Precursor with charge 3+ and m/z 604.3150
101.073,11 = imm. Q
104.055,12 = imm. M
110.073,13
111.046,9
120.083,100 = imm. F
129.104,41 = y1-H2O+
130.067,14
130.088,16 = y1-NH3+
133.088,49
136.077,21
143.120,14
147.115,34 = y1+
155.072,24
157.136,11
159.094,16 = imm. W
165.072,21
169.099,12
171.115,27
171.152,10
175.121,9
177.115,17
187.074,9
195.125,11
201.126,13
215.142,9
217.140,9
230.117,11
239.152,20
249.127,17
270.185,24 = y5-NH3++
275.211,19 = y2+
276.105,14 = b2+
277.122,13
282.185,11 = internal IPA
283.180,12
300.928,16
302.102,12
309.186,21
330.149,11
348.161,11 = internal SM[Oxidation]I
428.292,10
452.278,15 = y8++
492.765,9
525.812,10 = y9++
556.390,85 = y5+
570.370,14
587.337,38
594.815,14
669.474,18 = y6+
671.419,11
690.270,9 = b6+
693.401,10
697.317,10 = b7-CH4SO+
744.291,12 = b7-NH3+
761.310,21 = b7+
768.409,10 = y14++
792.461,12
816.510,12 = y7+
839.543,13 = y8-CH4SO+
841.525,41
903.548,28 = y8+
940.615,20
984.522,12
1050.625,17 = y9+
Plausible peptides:
1. M[Oxidation]QNGGWAFSM[Oxidation]IPAIKK - 99%
Formula: C81H127N21O22S2; Monoisotopic mass: 1809.8906 Da; Mass error: +18.0 ppm; Intensity explained: 48%; Precursor neutral mass: 1809.923 Da; Stretches of unproven order: M1-Q2, N3-W6, P12-I14

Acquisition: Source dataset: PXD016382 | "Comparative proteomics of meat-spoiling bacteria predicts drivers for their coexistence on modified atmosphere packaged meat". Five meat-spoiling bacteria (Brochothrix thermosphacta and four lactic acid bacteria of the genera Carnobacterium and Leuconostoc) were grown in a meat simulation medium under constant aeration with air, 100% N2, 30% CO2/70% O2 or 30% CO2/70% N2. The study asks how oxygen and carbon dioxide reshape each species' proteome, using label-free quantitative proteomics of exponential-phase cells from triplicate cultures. Sample conditions: material: bacterial cells; medium: meat simulation medium; time: exponential growth phase. Proteins were subjected to digestion with trypsin. Tandem mass spectra were obtained on Q Exactive HF-X by means of HCD fragmentation.